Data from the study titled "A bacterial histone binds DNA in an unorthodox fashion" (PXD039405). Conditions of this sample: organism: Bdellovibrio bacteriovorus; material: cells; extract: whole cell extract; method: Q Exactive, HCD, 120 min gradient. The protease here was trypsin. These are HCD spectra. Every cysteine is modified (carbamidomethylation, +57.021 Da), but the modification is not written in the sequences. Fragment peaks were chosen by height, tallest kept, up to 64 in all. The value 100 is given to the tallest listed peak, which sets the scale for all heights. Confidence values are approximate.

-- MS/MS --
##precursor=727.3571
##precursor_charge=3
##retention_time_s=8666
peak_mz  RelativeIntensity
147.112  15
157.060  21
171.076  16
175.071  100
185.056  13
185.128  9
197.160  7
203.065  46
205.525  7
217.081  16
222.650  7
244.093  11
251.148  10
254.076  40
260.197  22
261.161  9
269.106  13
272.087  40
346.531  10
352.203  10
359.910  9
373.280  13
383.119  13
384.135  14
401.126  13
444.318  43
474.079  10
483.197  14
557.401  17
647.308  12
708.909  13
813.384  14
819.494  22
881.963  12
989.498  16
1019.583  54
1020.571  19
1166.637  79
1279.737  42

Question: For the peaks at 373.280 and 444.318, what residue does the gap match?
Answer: Taking the difference yields 71.038, in agreement with alanine (A), residue mass 71.037.

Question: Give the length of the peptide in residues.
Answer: A total of 19 residues.

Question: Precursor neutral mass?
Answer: 2179.049 Da, calculated as (m/z − 1.00728) × 3.

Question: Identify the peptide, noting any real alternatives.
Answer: DSSEVDMHLFAEDFIALLK (99%)

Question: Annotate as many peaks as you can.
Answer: 147.112 = y1 | 175.071 = a2 | 185.056 = b2-H2O | 185.128 = IA internal | 203.065 = b2 | 217.081 = SE internal | 251.148 = HL internal | 260.197 = y2 | 261.161 = LF internal | 269.106 = MH internal | 272.087 = b3-H2O | 373.280 = y3 | 384.135 = DMH internal | 401.126 = b4-H2O | 444.318 = y4 | 483.197 = VDMH internal | 557.401 = y5 | 708.909 = y12^2+ | 819.494 = y7 | 989.498 = y17^2+ | 1019.583 = y9 | 1166.637 = y10 | 1279.737 = y11

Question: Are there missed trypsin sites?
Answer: Zero missed sites.

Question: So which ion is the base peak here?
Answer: The peak at m/z 175.071 comes from a2, that is, the first 2 residues (DS), charge 1+, minus CO.